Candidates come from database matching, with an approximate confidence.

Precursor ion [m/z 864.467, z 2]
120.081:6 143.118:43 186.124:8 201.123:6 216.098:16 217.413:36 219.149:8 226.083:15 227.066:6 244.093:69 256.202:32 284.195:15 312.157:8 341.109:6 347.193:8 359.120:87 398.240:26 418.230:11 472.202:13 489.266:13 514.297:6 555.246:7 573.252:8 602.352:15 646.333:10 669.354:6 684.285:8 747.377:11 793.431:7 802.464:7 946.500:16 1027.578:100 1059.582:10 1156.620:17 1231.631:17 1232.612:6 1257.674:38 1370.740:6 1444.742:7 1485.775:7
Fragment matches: [(946.50, "y9"), (1059.58, "y10 +I"), (1231.63, "y12 +GD"), (1444.74, "y14 +NV"), (284.20, "b2 +(+57.02)-IL"), (398.24, "b3 +N"), (669.35, "b6 +VGD"), (143.12, "a1"), (256.20, "a2")]
ID: (+57.02)-ILNVGDIGGNETVTLR - outside chance
Observed mass: 1726.919 Da

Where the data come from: Organism of origin: Homo sapiens. Conditions of this sample: material: CD4+ T helper cells (TH0 culture); treatment: no UV crosslinking; extract: oligo-dT RNA interactome capture eluate, RNase treated. The digesting enzyme was trypsin. MS2 spectra: HCD, acquired on Q Exactive HF.